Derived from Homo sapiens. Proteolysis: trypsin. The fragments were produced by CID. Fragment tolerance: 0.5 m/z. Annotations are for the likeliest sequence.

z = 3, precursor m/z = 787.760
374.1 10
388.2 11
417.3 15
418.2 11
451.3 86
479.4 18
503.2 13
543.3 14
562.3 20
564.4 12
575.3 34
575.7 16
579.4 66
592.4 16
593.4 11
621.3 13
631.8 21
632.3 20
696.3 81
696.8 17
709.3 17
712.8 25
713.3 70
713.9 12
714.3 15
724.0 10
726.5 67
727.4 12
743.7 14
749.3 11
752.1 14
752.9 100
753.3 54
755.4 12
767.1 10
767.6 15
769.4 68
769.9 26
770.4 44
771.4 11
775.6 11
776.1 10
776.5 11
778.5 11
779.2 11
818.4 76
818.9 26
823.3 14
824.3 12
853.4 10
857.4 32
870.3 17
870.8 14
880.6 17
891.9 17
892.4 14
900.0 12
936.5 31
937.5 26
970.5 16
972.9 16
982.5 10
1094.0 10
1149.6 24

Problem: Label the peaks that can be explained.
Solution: y1 = 451.3, y2 = 579.4, y3 = 726.5, y4 = 857.4, y5 = 970.5, y8++ = 823.3, y9++ = 880.6, b3 = 374.1, b4 = 503.2, b7 = 1149.6, b7++ = 575.3, b8++ = 631.8, b9++ = 696.3, b10++ = 752.9, b11++ = 818.4, b12++ = 891.9, y2-NH3 = 562.3, y3 isotope = 727.4

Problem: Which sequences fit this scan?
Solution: [+42.0106]-MEAEVDK[+304.2071]LELMFQK[+304.2071] (0.99)

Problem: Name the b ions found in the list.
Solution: b3, b4, b7, b8, b9, b10, b11 and b12.

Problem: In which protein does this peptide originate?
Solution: Spindle and kinetochore-associated protein 2 (SKA2, Q8WVK7), residues 1 to 14.

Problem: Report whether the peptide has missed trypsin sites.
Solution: The sequence shows 1: after K7.